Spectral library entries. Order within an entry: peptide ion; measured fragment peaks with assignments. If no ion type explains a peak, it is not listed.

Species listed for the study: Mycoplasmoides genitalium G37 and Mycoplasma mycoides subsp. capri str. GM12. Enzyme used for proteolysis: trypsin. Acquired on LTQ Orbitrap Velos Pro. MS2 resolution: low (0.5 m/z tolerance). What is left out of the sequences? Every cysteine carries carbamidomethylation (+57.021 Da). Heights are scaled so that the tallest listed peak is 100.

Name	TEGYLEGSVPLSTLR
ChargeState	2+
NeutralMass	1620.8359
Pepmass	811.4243
m/z (Th);Abund;Annotation
423.32;3;a4
476.42;5;y4
536.34;3;a5
546.38;5;b5-H2O
564.40;4;b5
675.39;8;b6-H2O
686.50;100;y6
693.50;13;b6
696.70;4;y13(2+)
732.41;4;b7-H2O
750.49;3;b7
785.62;15;y7
786.56;6;y7 M+1
872.60;7;y8
873.72;5;y8 M+1
908.59;3;a9
911.71;4;y9-H2O
918.54;28;b9-H2O
919.52;9;b9-H2O M+1
929.64;58;y9
936.55;19;b9
937.57;4;b9 M+1
1058.70;51;y10
1171.81;18;y11
1172.89;11;y11 M+1
Confidence in the match: near certain, 99%